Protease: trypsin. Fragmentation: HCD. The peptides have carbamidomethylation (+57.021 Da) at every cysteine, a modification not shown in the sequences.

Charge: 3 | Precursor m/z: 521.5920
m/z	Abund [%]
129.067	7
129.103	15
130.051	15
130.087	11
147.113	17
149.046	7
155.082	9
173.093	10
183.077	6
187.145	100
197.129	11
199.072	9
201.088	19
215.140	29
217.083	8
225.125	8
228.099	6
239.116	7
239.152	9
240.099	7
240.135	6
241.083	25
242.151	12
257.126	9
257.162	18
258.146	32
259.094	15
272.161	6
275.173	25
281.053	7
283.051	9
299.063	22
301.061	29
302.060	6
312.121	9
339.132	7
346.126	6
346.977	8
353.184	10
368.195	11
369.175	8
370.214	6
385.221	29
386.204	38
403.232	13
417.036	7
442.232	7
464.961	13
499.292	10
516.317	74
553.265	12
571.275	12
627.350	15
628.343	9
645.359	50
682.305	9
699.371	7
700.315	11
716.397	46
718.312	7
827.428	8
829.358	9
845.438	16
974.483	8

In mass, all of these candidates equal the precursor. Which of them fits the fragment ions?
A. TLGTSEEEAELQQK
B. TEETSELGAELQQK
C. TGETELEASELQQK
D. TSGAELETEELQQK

(A)
How many b and y ions match? 10 for A, 6 for B, 5 for C and 5 for D.

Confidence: almost certain, 99%
Peak assignments: y1-H2O (129.103); y1-NH3 (130.087); y1 (147.113); int EA-CO (173.093); int EA-H2O (183.077); a2 (187.145); b2-H2O (197.129); int SE-H2O (199.072); int EA (201.088); b2 (215.140); int SE (217.083); int EE-H2O (241.083); int LQ (242.151); int QQ (257.126); y2-H2O (257.162); y2-NH3 (258.146); int EE (259.094); b3 (272.161); y2 (275.173); int SEE (346.126); y3-H2O (385.221); y3-NH3 (386.204); y3 (403.232); b5-H2O (442.232); y4-NH3 (499.292); y4 (516.317); b6-H2O (571.275); y5-H2O (627.350); y5 (645.359); y6-NH3 (699.371); b7-H2O (700.315); y6 (716.397); y7-H2O (827.428); b8-H2O (829.358); y7 (845.438); y8 (974.483)